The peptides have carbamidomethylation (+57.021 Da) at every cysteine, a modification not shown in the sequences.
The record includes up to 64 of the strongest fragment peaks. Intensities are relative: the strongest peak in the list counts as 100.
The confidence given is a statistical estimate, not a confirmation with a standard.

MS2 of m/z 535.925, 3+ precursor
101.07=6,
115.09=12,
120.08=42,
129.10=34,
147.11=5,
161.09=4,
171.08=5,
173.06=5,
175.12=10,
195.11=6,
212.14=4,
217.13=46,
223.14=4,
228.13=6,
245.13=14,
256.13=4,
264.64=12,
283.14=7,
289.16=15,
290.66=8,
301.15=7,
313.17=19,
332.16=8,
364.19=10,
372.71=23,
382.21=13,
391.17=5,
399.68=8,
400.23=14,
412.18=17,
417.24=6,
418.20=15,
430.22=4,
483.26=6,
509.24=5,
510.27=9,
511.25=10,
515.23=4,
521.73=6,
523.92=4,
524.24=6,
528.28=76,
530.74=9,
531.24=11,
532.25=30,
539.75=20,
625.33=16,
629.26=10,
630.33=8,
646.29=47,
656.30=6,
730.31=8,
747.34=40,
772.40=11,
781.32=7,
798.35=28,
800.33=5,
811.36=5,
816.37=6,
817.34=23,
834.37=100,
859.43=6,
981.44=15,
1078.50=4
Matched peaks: y1 at 175.12 | y2 at 289.16 | y3 at 418.20 | y4 at 532.25 | y5 at 646.29 | y6 at 747.34 | y7 at 834.37 | y8 at 981.44 | y9 at 1078.50 | y9(2+) at 539.75 | b2 at 173.06 | b3 at 301.15 | b5 at 528.28 | b5(2+) at 264.64 | b6 at 625.33 | b6(2+) at 313.17 | b7 at 772.40 | b8 at 859.43 | b8(2+) at 430.22 | y5-17 at 629.26 | y6-17 at 730.31 | y7-18 at 816.37 | y7-17 at 817.34 | y9-18(2+) at 530.74 | y9-17(2+) at 531.24 | b3-18 at 283.14 | b4-18 at 382.21 | b5-18 at 510.27 | b5-17 at 511.25 | b5-17(2+) at 256.13 | internal PF-28 at 217.13 | internal VQ at 228.13 | internal PF at 245.13 | internal PFS at 332.16 | immonium Q at 101.07 | immonium F at 120.08
Candidate peptides:
1. GDKVQPFSTNNENR - secure
Modified residues: none; Chemical formula: C66H104N22O25; Calculated mass: 1604.7543 Da; Explained intensity: 73%; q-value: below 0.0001; Measured neutral mass: 1604.753 Da; Order taken from the database: G1-D2, V4-Q5

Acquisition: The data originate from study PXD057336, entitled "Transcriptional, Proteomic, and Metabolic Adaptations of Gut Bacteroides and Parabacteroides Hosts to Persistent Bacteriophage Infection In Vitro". Digestion: trypsin. The fragmentation method was HCD, and the measurements were made on Orbitrap Exploris 480.